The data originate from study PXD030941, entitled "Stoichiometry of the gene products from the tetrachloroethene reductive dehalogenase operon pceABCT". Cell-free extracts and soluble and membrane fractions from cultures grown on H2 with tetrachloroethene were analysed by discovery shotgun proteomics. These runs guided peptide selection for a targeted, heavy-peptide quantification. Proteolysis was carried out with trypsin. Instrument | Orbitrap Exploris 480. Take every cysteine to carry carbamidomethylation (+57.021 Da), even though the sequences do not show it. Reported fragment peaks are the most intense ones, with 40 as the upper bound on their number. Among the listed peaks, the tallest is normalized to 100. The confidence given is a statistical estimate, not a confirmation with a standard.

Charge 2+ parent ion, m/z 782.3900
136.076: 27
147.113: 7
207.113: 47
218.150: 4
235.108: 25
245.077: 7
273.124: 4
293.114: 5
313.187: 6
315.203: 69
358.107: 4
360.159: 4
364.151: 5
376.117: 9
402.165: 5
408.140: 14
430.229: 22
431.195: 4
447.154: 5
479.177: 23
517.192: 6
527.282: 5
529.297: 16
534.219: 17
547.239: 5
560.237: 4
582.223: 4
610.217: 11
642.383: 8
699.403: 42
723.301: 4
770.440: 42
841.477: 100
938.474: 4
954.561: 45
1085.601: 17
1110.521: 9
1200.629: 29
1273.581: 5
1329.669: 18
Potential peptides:
1. AYEDMIAAGIVDPAK | 0.99
Molecular formula: C69H110N16O23S | Calculated mass: 1562.7650 Da | Bonds covered: 13 of 14 | Measured neutral mass: 1562.765 Da | Residues whose order the peaks leave open: A1-Y2
Interpreted peaks:
y9+ 841.477
y3+ 315.203
a2+ 207.113
y10+ 954.561
y7+ 699.403
y8+ 770.440
y12+ 1200.629
imm. Y 136.076
b2+ 235.108
b4+ 479.177
y4+ 430.229
y13+ 1329.669
y11+ 1085.601
y5+ 529.297
YED internal 408.140
b5+ 610.217
EDM internal 376.117
y6+ 642.383
ED internal 245.077
y1+ 147.113
IAAG internal 313.187
b3+ 364.151
YE internal 293.114
DMIA internal 431.195
a5+ 582.223
b6+ 723.301
EDM-H2O internal 358.107
y2+ 218.150
DMI internal 360.159